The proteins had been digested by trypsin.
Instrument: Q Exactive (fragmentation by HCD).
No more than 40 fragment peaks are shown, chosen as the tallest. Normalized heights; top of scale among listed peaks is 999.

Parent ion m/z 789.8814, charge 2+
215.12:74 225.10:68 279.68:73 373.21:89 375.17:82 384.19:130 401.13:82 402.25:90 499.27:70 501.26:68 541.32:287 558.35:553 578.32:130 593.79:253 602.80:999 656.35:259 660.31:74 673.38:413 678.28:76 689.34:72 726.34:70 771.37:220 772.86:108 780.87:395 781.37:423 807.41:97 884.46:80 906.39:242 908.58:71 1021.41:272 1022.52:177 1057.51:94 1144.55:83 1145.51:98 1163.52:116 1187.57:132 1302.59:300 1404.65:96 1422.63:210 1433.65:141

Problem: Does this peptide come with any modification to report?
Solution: Modifications to report: none.

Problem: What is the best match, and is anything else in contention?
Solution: {"KMDSSEIDDQVRR": "99%"}

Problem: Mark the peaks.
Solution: {"y4": 558.35, "y5": 673.38, "y10 2+": 602.80, "y11 2+": 660.31, "b3": 375.17, "b6": 678.28, "b8": 906.39, "b9": 1021.41, "b12": 1404.65, "y4-NH3": 541.32, "y5-NH3": 656.35, "y6-NH3": 771.37, "y7-NH3": 884.46, "y10-NH3": 1187.57, "y10-H2O 2+": 593.79, "y11-NH3": 1302.59, "y12-NH3": 1433.65, "precursor-H2O 2+": 780.87, "precursor-NH3 2+": 781.37, "int. DQVR": 499.27}

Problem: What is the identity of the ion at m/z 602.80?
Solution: At m/z 602.80 the ion is y10 2+, which denotes the last 10 residues (SSEIDDQVRR), charge 2+.

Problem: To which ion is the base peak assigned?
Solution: It is y10 2+ at m/z 602.80: the last 10 residues (SSEIDDQVRR), charge 2+.

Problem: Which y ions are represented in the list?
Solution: y4, y5, y10 and y11.

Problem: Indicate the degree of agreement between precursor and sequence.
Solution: The calculated m/z equals 789.8807; accordingly, the error equals +0.9 ppm.